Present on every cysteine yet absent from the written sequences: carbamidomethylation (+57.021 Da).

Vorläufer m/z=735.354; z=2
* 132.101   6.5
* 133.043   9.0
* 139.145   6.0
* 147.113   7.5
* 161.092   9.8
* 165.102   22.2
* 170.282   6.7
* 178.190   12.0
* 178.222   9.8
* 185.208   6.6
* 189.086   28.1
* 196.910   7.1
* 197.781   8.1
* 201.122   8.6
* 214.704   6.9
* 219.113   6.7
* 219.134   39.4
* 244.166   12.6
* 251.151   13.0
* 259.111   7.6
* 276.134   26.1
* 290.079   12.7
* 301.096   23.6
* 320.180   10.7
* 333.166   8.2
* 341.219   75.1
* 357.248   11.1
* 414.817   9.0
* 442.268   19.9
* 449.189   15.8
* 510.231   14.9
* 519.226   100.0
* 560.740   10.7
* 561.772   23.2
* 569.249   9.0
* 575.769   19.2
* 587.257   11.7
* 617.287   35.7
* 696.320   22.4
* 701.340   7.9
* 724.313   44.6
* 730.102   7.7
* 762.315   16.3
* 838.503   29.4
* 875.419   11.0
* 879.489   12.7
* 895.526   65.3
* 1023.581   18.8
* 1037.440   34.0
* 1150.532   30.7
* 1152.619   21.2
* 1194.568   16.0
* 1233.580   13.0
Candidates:
#1 FQSSHHPTDITSL (99%)
Modified residues: none | Calculated mass: 1468.6947 Da | Protein's organism: Homo sapiens | Measured neutral mass: 1468.693 Da | Stretches of unproven order: F1-Q2, S3-H5, P7-D9
Explained peaks:
* 132.101   6.5 <y1>
* 133.043   9.0 <unknown>
* 139.145   6.0 <unknown>
* 147.113   7.5 <unknown>
* 161.092   9.8 <int. TS-CO>
* 165.102   22.2 <unknown>
* 170.282   6.7 <unknown>
* 178.190   12.0 <unknown>
* 178.222   9.8 <unknown>
* 185.208   6.6 <unknown>
* 189.086   28.1 <int. TS>
* 196.910   7.1 <unknown>
* 197.781   8.1 <unknown>
* 201.122   8.6 <y2-H2O>
* 214.704   6.9 <unknown>
* 219.113   6.7 <unknown>
* 219.134   39.4 <y2>
* 244.166   12.6 <unknown>
* 251.151   13.0 <unknown>
* 259.111   7.6 <b2-NH3>
* 276.134   26.1 <b2>
* 290.079   12.7 <unknown>
* 301.096   23.6 <unknown>
* 320.180   10.7 <y3>
* 333.166   8.2 <unknown>
* 341.219   75.1 <unknown>
* 357.248   11.1 <unknown>
* 414.817   9.0 <unknown>
* 442.268   19.9 <unknown>
* 449.189   15.8 <int. SSHH>
* 510.231   14.9 <unknown>
* 519.226   100.0 <b9(2+)>
* 560.740   10.7 <unknown>
* 561.772   23.2 <unknown>
* 569.249   9.0 <b5-H2O>
* 575.769   19.2 <b10(2+)>
* 587.257   11.7 <b5>
* 617.287   35.7 <b11-H2O(2+)>
* 696.320   22.4 <a6>
* 701.340   7.9 <unknown>
* 724.313   44.6 <b6>
* 730.102   7.7 <unknown>
* 762.315   16.3 <unknown>
* 838.503   29.4 <unknown>
* 875.419   11.0 <unknown>
* 879.489   12.7 <unknown>
* 895.526   65.3 <unknown>
* 1023.581   18.8 <unknown>
* 1037.440   34.0 <b9>
* 1150.532   30.7 <b10>
* 1152.619   21.2 <unknown>
* 1194.568   16.0 <y11>
* 1233.580   13.0 <b11-H2O>

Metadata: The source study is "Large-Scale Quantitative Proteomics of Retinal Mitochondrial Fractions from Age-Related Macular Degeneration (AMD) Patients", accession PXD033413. Taxonomy: Homo sapiens. The enzyme used for digestion was trypsin. Analysis was carried out on Orbitrap Fusion Lumos.